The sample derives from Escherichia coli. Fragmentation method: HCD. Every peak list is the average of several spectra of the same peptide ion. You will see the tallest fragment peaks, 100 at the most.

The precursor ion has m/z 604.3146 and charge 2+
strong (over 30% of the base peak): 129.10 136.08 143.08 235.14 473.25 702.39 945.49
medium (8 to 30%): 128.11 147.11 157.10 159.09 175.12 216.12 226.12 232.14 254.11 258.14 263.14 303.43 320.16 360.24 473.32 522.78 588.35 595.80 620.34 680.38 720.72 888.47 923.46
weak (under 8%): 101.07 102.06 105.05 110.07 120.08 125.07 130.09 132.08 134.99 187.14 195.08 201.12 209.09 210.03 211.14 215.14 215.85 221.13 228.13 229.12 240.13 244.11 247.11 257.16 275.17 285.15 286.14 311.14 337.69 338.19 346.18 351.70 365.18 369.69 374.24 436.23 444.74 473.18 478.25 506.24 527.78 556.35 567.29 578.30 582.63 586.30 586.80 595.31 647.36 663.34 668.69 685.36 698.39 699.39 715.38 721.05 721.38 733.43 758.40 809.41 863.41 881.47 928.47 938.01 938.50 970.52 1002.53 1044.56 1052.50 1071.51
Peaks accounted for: int. VG-CO (129.10), imm. Y (136.08), int. VG (157.10), imm. W (159.09), y1 (175.12), int. DI-CO (201.12), int. GW-CO (216.12), int. DI (229.12), y2 (232.14), a2 (235.14), int. GW (244.11), b2 (263.14), b3 (320.16), y6++ (351.70), y3 (360.24), y7-NH3++ (436.23), y7++ (444.74), int. GWND (473.18), y8++ (473.25), y4 (473.32), a4 (478.25), b4 (506.24), y9++ (522.78), p-H2O++ (595.31), p-NH3++ (595.80), y6-NH3 (685.36), y6 (702.39), y7 (888.47), y8-NH3 (928.47), y8 (945.49), y9 (1044.56)
Possible identities:
1) YVGWNDIKGR (99%)
Calculated mass: 1206.6146 Da